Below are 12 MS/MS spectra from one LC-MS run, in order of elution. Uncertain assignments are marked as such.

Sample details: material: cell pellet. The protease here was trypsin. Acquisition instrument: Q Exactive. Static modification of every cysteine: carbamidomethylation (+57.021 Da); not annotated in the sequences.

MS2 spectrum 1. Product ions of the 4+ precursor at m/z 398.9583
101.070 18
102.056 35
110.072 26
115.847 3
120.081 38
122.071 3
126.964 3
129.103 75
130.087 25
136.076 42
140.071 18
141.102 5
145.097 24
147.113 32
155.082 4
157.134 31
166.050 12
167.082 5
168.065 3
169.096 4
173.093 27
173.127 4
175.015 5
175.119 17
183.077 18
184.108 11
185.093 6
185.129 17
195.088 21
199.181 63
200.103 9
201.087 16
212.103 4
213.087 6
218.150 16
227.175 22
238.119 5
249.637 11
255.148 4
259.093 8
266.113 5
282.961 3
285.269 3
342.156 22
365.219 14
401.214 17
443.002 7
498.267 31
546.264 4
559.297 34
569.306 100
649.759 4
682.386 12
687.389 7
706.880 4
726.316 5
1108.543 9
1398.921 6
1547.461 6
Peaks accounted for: y1 (147.113), y2 (218.150), y3 (365.219), y5 (559.297), y6 (687.389), y9 (1108.543), b2 (185.129), b10++ (546.264), y1-H2O (129.103), y1-NH3 (130.087), a2 (157.134), internal GHF (342.156), immonium Q (101.070), immonium E (102.056), immonium H (110.072), immonium F (120.081), immonium Y (136.076)
Sequences that fit: {"LAQTAEEYKGHFAK": "99%"}
Error: +2.9 ppm
Explained intensity: 45%
Source protein: Uncharacterized protein (HMPREF9195_00429, A0AA87NTM1)
Protein positions: 520-533
Measured neutral mass: 1591.804 Da
Stretches of unproven order: L1-A2, Q3-A5, E6-Y8

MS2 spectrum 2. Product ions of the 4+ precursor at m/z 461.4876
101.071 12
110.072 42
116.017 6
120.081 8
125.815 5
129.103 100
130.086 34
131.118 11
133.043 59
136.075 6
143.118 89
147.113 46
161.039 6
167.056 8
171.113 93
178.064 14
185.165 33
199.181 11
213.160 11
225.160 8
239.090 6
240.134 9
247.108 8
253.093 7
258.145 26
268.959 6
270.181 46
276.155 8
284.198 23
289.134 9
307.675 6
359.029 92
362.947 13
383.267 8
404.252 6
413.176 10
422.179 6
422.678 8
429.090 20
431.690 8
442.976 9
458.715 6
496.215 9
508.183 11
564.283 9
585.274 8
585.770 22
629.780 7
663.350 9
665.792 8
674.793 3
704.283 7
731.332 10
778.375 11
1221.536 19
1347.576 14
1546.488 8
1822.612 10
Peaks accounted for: y1 (147.113), y2 (276.155), y3 (404.252), y4 (564.283), y5 (663.350), y6 (778.375), y11 (1347.576), b2 (171.113), b3 (270.181), b4 (383.267), y1-H2O (129.103), y1-NH3 (130.086), y2-H2O (258.145), y10-H2O++ (585.274), y10-NH3++ (585.770), a2 (143.118), internal VL-CO (185.165), internal VL (213.160), internal HD (253.093), internal AVL (284.198), internal CK (289.134), immonium Q (101.071), immonium H (110.072), immonium C(cam) (133.043)
Sequences that fit: {"VAVLLCQGSHDVCKEK": "99%"}
Error: +4.6 ppm
Explained intensity: 65%
Source protein: Ion-translocating oxidoreductase complex subunit B (rnfB, A0AA87NND4)
Protein positions: 99-114
Measured neutral mass: 1841.921 Da
Stretches of unproven order: V1-A2, C6-H10

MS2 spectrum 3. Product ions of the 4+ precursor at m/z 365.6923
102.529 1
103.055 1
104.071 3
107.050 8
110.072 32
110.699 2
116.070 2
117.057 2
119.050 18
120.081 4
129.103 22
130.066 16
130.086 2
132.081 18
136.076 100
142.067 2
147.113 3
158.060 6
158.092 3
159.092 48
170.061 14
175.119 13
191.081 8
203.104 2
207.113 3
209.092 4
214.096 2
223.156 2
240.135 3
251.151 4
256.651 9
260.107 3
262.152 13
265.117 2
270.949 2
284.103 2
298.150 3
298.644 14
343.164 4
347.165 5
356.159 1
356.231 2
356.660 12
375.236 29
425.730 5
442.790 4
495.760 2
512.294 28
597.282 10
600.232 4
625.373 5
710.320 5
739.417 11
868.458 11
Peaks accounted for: y1 (175.119), y2 (262.152), y3 (375.236), y4 (512.294), y4++ (256.651), y5 (625.373), y6 (739.417), y7 (868.458), y1-NH3 (158.092), y7-H2O++ (425.730), internal IH-CO (223.156), internal IH (251.151), immonium H (110.072), immonium Y (136.076), immonium W (159.092)
Sequences that fit: {"YWNKENIHLSR": "99%"}
Error: +2.3 ppm
Explained intensity: 59%
Source protein: Solute-binding protein family 5 domain-containing protein (HMPREF9195_01266, A0AA87NS15)
Protein positions: 235-245
Measured neutral mass: 1458.740 Da
Stretches of unproven order: Y1-K4

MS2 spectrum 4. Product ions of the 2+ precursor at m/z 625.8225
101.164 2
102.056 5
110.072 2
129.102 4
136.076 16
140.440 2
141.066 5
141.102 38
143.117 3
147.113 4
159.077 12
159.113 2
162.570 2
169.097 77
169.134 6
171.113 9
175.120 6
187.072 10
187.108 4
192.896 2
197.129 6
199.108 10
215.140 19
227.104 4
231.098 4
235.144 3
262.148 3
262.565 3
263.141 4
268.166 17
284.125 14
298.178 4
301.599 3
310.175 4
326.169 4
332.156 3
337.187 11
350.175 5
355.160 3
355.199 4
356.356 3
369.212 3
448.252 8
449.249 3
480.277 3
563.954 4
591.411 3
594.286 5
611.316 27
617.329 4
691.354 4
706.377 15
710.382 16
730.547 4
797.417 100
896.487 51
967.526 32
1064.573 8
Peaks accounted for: y1 (175.120), y2 (262.148), y4 (448.252), y5 (611.316), y6 (710.382), y7 (797.417), y8 (896.487), y9 (967.526), y10 (1064.573), b2 (187.072), b3 (284.125), b4 (355.160), y3-NH3 (332.156), y5-NH3 (594.286), a2 (159.077), internal PA-CO (141.102), internal AV-CO (143.117), internal VS-CO (159.113), internal PA (169.097), internal AV (171.113), internal VS (187.108), internal EP-CO (199.108), internal EP (227.104), internal VY-CO (235.144), internal VY (263.141), internal PAV (268.166), internal SVY (350.175), internal PAVS (355.199), internal PAVSVY (617.329), immonium E (102.056), immonium Y (136.076)
Sequences that fit: {"GEPAVSVYVSSR": "99%"}
Error: +0.1 ppm
Explained intensity: 79%
Source protein: Fe/B12 periplasmic-binding domain-containing protein (HMPREF9195_00869, A0AA87TGX8)
Protein positions: 187-198
Measured neutral mass: 1249.630 Da
Stretches of unproven order: G1-E2, V9-S10

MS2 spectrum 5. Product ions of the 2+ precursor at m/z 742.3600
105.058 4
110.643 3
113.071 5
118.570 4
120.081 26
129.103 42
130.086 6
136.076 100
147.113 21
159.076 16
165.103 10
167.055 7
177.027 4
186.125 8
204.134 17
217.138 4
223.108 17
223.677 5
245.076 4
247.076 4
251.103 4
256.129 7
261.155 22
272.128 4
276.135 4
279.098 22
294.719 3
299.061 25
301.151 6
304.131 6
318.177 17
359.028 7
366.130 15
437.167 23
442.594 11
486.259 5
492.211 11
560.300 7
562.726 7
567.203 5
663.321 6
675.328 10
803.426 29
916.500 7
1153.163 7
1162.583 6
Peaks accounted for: y1 (147.113), y2 (204.134), y3 (318.177), y5 (560.300), y6 (675.328), y7 (803.426), y8 (916.500), y10 (1162.583), y11++ (663.321), b2 (159.076), b4 (437.167), y1-H2O (129.103), y1-NH3 (130.086), y2-H2O (186.125), y3-NH3 (301.151), b3-H2O (304.131), internal SY-CO (223.108), internal DE (245.076), internal DM (247.076), internal SY (251.103), internal YD (279.098), internal SYD (366.130), internal IKDE (486.259), immonium Y (136.076)
Sequences that fit: {"ASYDMIKDELNGK": "99%"}
Error: +2.0 ppm
Explained intensity: 68%
Source protein: ABC transporter substrate-binding protein PnrA-like domain-containing protein (HMPREF9195_00118, A0AA87THL6)
Protein positions: 295-307
Measured neutral mass: 1482.705 Da
Stretches of unproven order: A1-S2, E9-L10

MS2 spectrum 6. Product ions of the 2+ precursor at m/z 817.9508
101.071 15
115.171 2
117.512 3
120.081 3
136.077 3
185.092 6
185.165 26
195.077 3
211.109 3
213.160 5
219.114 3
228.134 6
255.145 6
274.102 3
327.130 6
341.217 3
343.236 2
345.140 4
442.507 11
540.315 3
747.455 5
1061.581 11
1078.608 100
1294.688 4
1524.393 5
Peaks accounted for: y3 (343.236), y6 (747.455), y9 (1078.608), y11 (1294.688), b2 (213.160), b3 (341.217), y9-NH3 (1061.581), a2 (185.165), internal PS (185.092), internal VQ (228.134), internal QTD-H2O (327.130), internal QTD (345.140), immonium Q (101.071), immonium F (120.081)
Sequences that fit: {"IVQTDPSFFTRPVK": "90%"}
Error: +2.6 ppm
Explained intensity: 81%
Source protein: DUF5723 domain-containing protein (HMPREF9195_00197, A0AA87TFG8)
Protein positions: 219-232
Measured neutral mass: 1633.887 Da
Stretches of unproven order: I1-V2, T4-D5, P6-F8, F9-R11, P12-K14

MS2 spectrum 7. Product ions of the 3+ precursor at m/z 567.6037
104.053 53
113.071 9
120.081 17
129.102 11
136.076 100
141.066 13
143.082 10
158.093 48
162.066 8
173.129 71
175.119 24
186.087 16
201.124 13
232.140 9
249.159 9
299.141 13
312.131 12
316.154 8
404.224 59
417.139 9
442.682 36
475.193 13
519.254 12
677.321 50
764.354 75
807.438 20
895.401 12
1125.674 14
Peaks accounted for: y1 (175.119), y2 (232.140), y4 (404.224), y5 (519.254), y7 (677.321), y8 (764.354), y9 (895.401), b2 (186.087), b4-H2O (312.131), b5-H2O (475.193), a2 (158.093), internal LS-CO (173.129), internal LS (201.124), immonium M (104.053), immonium Y (136.076)
Sequences that fit: {"NAGSYILSMSGTDTAGR": "99%"}
Error: +3.4 ppm
Explained intensity: 77%
Source protein: Alpha-2-macroglobulin domain-containing protein (HMPREF9195_01660, A0AA87NR55)
Protein positions: 1031-1047
Measured neutral mass: 1699.789 Da
Stretches of unproven order: N1-A2, G3-S8, G11-T12, T14-A15

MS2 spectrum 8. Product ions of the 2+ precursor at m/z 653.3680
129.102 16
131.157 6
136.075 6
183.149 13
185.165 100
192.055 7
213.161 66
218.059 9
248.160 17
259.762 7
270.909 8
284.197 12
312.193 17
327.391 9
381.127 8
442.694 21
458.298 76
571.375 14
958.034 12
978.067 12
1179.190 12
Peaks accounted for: y2 (248.160), y4 (458.298), b2 (213.161), b3 (284.197), y1-H2O (129.102), a2 (185.165), internal GC (218.059), internal PLT (312.193), immonium Y (136.075)
Sequences that fit: {"VIAAGCYLPLTK": "90%"}
Error: +4.0 ppm
Explained intensity: 71%
Source protein: Diadenylate cyclase (dacA, A0AA87NPT6)
Protein positions: 181-192
Measured neutral mass: 1304.721 Da
Stretches of unproven order: V1-I2, A4-L8, P9-L10, T11-K12

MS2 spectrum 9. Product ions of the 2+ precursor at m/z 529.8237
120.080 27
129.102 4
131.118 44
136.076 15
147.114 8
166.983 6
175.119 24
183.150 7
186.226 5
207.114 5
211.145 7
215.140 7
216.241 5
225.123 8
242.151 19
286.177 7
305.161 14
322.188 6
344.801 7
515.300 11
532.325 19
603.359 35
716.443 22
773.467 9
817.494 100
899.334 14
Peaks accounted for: y1 (175.119), y2 (322.188), y4 (532.325), y5 (603.359), y6 (716.443), y7 (817.494), b2 (242.151), y2-NH3 (305.161), y4-NH3 (515.300), b2-NH3 (225.123), internal PI-CO (183.150), internal PI (211.145), internal TI (215.140), internal TIA (286.177), immonium F (120.080)
Sequences that fit: {"LQTIAPIFR": "99%"}
Error: +4.2 ppm
Explained intensity: 72%
Source protein: HD domain-containing protein (HMPREF9195_01447, A0AA87TES1)
Protein positions: 100-108
Measured neutral mass: 1057.633 Da
Stretches of unproven order: L1-Q2, P6-I7

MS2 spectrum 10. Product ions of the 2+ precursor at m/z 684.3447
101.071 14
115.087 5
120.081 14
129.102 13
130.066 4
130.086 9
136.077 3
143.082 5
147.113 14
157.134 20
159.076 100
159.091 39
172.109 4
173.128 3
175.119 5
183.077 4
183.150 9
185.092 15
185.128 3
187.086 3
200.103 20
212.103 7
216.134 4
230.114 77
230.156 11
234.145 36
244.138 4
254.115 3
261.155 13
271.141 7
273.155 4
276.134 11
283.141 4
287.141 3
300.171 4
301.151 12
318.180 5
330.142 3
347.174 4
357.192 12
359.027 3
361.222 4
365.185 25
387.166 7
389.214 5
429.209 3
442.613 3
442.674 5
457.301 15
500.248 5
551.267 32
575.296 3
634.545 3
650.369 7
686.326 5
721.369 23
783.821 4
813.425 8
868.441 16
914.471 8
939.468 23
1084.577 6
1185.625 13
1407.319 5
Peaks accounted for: y1 (147.113), y2 (234.145), y3 (365.185), y4 (551.267), y6 (721.369), y7 (868.441), y8 (939.468), b2 (159.076), b3 (230.114), b4 (301.151), b5 (429.209), b6 (500.248), y1-H2O (129.102), y1-NH3 (130.086), y2-H2O (216.134), y3-H2O (347.174), b3-H2O (212.103), b4-H2O (283.141), b8-H2O (686.326), a4 (273.155), internal AA-CO (115.087), internal AA (143.082), internal AQ-CO (172.109), internal AQ (200.103), internal AAQ (271.141), internal AFG (276.134), internal LW (300.171), internal FGL (318.180), internal GLW (357.192), immonium Q (101.071), immonium F (120.081), immonium W (159.091)
Sequences that fit: {"TGAAQAFGLWMSK": "99%"}
Error: +3.3 ppm
Explained intensity: 73%
Source protein: Na+/H+ antiporter NhaC-like C-terminal domain-containing protein (HMPREF9195_00687, A0AA87NV49)
Protein positions: 85-97
Measured neutral mass: 1366.675 Da
Stretches of unproven order: T1-G2, G8-L9

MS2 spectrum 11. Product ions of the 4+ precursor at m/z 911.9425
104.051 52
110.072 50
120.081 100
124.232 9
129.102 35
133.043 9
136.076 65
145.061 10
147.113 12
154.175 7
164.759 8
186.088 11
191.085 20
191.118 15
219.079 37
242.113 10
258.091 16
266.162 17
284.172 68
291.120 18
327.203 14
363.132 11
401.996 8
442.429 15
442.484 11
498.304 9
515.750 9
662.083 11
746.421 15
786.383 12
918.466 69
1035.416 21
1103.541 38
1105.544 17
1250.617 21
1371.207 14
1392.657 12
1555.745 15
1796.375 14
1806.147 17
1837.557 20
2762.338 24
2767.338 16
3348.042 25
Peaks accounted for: y1 (147.113), y2 (284.172), y4 (498.304), y6 (746.421), y8 (918.466), y10 (1103.541), y11 (1250.617), y14 (1555.745), b2 (219.079), b4 (363.132), b11 (1035.416), b28++ (1392.657), y1-H2O (129.102), y2-H2O (266.162), b3-H2O (258.091), a2 (191.085), internal SG (145.061), internal GQ (186.088), internal GSP (242.113), immonium M (104.051), immonium H (110.072), immonium F (120.081), immonium C(cam) (133.043), immonium Y (136.076)
Sequences that fit: {"MSGSPSGLCTGLAADDTNKLLYAAFGQGDTFTIHK": "90%"}
Error: +3.3 ppm
Explained intensity: 72%
Source protein: Lipoprotein (HMPREF9195_00934, A0AA87NRF3)
Protein positions: 76-110
Measured neutral mass: 3643.741 Da
Stretches of unproven order: M1-S2, G3-S4, P5-G11, L12-L21, Y22-A24, G26-Q27, T30-F31, T32-I33

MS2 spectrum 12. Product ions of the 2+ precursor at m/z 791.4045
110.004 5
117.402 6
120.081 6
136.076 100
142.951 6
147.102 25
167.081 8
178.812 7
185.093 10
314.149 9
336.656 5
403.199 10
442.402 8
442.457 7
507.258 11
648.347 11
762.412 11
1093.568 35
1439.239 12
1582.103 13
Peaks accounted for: y4 (507.258), y7 (762.412), y10 (1093.568), a2 (185.093), internal PSFA (403.199), immonium F (120.081), immonium Y (136.076)
Sequences that fit: {"[-17.0265]-QTYIPSFALACSIK": "60%"}
Measured neutral mass: 1580.794 Da